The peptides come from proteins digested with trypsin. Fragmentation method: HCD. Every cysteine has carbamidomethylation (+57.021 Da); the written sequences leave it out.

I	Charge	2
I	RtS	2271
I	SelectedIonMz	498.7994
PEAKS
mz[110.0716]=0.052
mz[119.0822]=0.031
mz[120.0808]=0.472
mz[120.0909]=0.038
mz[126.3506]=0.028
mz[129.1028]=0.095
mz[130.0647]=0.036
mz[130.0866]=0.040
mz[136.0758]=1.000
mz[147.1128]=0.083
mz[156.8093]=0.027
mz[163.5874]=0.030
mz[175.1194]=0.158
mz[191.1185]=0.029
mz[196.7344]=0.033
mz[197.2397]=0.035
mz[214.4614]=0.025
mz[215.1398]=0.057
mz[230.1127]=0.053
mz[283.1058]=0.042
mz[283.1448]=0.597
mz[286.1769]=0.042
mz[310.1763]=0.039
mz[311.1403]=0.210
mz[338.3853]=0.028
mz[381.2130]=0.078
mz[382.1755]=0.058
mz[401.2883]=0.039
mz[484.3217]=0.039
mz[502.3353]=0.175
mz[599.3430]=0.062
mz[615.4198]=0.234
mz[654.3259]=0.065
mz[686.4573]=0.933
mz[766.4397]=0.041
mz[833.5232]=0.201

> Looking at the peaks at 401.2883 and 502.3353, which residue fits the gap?
The observed gap, 101.0470, agrees with the residue mass of threonine (T), 101.0477.

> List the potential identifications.
1. YFALTLLR - near certain, 99%

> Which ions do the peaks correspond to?
m/z 120.0808: immonium F
m/z 136.0758: immonium Y
m/z 175.1194: y1+
m/z 215.1398: internal LT
m/z 283.1448: a2+
m/z 286.1769: internal ALT
m/z 311.1403: b2+
m/z 382.1755: b3+
m/z 401.2883: y3+
m/z 484.3217: y4-H2O+
m/z 502.3353: y4+
m/z 615.4198: y5+
m/z 686.4573: y6+
m/z 833.5232: y7+